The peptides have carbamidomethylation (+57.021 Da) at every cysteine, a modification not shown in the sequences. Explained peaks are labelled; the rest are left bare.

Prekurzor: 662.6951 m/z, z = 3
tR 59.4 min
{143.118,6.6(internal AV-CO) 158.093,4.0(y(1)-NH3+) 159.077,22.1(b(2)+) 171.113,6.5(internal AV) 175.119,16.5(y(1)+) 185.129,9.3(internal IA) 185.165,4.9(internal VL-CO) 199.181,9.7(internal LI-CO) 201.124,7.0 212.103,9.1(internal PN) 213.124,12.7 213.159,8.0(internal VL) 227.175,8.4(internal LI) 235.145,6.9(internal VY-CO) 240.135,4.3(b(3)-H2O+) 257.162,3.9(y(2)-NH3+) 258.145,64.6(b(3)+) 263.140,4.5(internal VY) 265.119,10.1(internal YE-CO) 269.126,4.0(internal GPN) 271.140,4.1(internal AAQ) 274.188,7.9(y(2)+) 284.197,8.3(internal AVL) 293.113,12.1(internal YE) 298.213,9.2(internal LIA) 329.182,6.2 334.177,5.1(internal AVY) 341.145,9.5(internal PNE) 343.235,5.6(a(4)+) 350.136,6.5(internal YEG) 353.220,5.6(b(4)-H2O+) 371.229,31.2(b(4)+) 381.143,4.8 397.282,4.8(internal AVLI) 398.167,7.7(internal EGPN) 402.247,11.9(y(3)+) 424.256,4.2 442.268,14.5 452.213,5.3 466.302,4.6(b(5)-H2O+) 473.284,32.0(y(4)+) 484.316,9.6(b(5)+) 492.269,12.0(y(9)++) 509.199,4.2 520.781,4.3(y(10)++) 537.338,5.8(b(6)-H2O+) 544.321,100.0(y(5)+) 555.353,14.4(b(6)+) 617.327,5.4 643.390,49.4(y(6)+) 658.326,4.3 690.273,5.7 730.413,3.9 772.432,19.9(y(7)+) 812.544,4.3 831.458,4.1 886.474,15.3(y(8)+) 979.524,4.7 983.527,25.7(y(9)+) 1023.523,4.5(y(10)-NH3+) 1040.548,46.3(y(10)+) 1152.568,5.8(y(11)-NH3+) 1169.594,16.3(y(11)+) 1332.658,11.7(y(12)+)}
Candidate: SAVLIAVYEGPNEVAAQVR [99%]
Chemical formula: C88H144N24O28; Calculated monoisotopic mass: 1985.0582 Da; Precursor error: +2.7 ppm; Backbone bonds with an ion: 17 of 18; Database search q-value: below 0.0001; Measured neutral mass: 1985.063 Da; Order taken from the database: S1-A2

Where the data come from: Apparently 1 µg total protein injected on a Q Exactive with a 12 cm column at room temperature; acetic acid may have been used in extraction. Proteins were digested with trypsin. Fragmentation method: HCD.